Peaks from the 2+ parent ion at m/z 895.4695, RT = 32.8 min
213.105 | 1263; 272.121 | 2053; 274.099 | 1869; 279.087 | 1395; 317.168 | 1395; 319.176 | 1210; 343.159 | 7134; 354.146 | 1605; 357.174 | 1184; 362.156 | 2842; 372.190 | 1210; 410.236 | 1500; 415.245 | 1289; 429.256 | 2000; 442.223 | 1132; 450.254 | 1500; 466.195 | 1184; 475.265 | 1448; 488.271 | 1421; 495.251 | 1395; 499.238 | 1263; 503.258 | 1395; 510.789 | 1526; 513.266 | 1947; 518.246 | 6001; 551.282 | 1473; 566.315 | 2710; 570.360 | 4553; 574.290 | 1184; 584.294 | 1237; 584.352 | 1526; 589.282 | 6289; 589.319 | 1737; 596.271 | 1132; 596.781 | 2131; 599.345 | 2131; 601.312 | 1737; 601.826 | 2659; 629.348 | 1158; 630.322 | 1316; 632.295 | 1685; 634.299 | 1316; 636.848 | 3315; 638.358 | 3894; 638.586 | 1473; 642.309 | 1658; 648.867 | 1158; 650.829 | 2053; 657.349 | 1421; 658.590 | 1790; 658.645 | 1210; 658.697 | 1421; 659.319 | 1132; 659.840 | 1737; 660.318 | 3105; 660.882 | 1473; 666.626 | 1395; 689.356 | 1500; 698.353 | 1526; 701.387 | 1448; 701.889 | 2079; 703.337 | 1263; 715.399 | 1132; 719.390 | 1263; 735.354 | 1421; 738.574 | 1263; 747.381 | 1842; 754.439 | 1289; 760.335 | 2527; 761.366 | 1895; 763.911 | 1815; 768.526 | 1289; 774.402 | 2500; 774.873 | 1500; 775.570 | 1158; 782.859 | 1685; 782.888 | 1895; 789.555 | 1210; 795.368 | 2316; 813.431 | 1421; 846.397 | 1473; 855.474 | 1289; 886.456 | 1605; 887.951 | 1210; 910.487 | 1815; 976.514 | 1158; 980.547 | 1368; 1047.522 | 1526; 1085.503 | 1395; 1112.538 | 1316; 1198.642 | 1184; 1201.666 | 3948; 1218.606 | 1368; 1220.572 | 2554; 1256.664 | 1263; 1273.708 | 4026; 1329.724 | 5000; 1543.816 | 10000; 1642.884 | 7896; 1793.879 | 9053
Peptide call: IITNKPSTAGFAAGVDVE (99%)
Mods: none; Calculated mass: 1788.9258 Da; Error: -0.7 ppm; Share of listed intensity explained: 35%; Backbone bonds with an ion: 9 of 17; Taxon: Caulobacter vibrioides; Specificity: one end was not made by the enzyme; Stretches of unproven order: I1-K5, P6-S7, T8-F11
Peak assignments: internal AGVD (343.159); internal PSTA (357.174); y3 (362.156); y5 (518.246); b5 (570.360); y6 (589.282); b13^2+ (636.848); y7-H2O (642.309); y7 (660.318); b7 (754.439); b16-NH3^2+ (763.911); b17-NH3^2+ (813.431); y9-H2O (846.397); prec-H2O^2+ (886.456); b12 (1201.666); y13 (1220.572); b14 (1329.724); b16 (1543.816); b17 (1642.884)

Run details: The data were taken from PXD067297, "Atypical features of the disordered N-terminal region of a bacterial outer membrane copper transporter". Sample organism: Caulobacter vibrioides NA1000. Sample conditions: strain: NA1000; medium: PYE. Proteins were subjected to digestion with trypsin. Measured on timsTOF Pro.